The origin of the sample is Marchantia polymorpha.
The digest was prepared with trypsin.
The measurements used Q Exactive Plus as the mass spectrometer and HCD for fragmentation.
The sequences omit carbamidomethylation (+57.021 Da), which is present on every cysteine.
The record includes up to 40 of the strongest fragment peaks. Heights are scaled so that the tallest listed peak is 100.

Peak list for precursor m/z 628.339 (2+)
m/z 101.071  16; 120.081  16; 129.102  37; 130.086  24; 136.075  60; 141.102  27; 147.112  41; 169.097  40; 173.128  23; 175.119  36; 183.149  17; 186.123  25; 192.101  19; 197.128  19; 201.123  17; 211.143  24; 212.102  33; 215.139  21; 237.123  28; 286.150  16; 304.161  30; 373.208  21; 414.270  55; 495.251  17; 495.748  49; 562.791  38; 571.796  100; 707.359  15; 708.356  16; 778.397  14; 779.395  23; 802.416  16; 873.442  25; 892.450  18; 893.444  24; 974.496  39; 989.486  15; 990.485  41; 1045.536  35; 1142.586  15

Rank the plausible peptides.
IPATAECVPAVK
Confidence in the match: 0.99

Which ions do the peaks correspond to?
129.102 y1-H2O, 130.086 y1-NH3, 147.112 y1, 183.149 a2, 211.143 b2, 414.270 y4, 562.791 y11-H2O 2+, 571.796 y11 2+, 802.416 y7, 873.442 y8, 974.496 y9, 1045.536 y10, 1142.586 y11

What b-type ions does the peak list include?
b2.